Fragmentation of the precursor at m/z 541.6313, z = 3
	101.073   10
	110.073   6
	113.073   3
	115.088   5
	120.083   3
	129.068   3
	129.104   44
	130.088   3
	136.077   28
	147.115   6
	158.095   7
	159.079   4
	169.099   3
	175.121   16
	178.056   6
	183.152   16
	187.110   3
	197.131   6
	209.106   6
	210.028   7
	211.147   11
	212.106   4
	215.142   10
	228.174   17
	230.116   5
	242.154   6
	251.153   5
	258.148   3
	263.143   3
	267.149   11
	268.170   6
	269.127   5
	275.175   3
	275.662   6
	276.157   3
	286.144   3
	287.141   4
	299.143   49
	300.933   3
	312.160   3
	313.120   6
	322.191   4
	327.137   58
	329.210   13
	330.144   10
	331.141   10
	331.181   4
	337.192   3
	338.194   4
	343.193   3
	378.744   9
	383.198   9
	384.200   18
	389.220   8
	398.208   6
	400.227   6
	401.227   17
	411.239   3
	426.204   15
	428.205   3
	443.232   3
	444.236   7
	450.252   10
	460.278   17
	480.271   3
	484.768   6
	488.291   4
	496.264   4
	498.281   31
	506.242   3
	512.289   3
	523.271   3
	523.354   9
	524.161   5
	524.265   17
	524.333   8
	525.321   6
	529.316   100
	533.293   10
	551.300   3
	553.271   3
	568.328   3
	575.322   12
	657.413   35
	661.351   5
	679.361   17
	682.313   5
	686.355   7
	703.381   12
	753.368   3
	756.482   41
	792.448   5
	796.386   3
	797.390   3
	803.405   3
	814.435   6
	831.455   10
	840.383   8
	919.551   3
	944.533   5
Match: HALQTQLQQSVNQK
How sure: fairly confident
Molecular formula: C68H115N23O23
Theoretical neutral mass: 1621.8536 Da
Bond coverage: 12 of 13
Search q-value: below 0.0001
Protein: DNA primase (dnaG, A0AB35FZS7)
Precursor neutral mass: 1621.872 Da
Residues the ladder does not order: H1-A2
Fragment assignments: 147.12 y1, 275.18 y2, 389.22 y3, 488.29 y4, 575.32 y5, 703.38 y6, 944.53 y8, 209.11 b2, 322.19 b3, 450.25 b4, 551.30 b5, 276.16 b5(2+), 679.36 b6, 792.45 b7, 129.10 y1-H2O, 130.09 y1-NH3, 258.15 y2-NH3, 686.36 y6-NH3, 343.19 y6-H2O(2+), 533.29 b5-H2O, 267.15 b5-H2O(2+), 661.35 b6-H2O, 331.18 b6-H2O(2+), 101.07 imm(Q), 110.07 imm(H)

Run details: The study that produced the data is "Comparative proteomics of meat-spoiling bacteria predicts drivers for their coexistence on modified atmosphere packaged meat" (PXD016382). Experimental condition: material: bacterial cells; medium: meat simulation medium; time: exponential growth phase. The protein sample was treated with trypsin for digestion. MS instrument: Q Exactive HF-X | fragmentation: HCD.